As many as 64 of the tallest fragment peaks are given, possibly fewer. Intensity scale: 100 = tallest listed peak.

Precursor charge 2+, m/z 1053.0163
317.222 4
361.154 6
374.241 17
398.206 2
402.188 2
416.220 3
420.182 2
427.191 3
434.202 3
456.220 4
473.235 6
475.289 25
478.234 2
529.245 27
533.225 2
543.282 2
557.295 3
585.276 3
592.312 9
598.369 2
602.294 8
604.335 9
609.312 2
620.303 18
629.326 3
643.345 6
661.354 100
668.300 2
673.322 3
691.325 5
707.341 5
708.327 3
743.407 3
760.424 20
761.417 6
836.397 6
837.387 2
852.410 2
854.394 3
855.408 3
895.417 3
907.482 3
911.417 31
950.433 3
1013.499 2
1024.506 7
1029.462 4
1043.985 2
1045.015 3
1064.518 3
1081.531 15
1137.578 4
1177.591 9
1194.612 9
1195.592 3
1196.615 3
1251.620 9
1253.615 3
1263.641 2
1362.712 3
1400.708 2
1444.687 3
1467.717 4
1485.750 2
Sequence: SVTQGFSFNILC[Trioxidation]VGETGIGK (confidence 90%)
Modifications: trioxidation on C12; Elemental formula: C91H145N23O32S; Backbone bonds with an ion: 14 of 19; From protein: Septin-8 (SEPTIN8, Q92599); Protein positions: 38-57; Taxon: Homo sapiens; Observed mass: 2104.018 Da
Explained peaks: 661.35: y7 | 911.42: y9 | 475.29: y5 | 760.42: y8 | 620.30: b6 | 374.24: y4 | 1081.53: b10 | 1194.61: b11 | 1251.62: y12 | 604.34: y6 | 592.31: a6 | 1177.59: b11-NH3 | 602.29: b6-H2O | 1024.51: y10 | 473.24: b5 | 643.35: y7-H2O | 836.40: b8-H2O | 707.34: b7 | 691.33: y13-NH3++ | 317.22: y3 | 1137.58: y11 | 1467.72: y14-H2O | 950.43: b9-H2O | 854.39: b8 | 1064.52: b10-NH3 | 416.22: b4 | 743.41: y8-NH3 | 1444.69: b13 | 434.20: int. TQGF | 1485.75: y14 | 398.21: b4-H2O | 837.39: b8-NH3

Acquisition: Biological source: Homo sapiens. Recorded for this sample: material: cerebral cortex; clinical group: Alzheimer disease; extract: sarkosyl-insoluble fraction. Cleaved with trypsin. Mass spectrometer used: timsTOF Pro.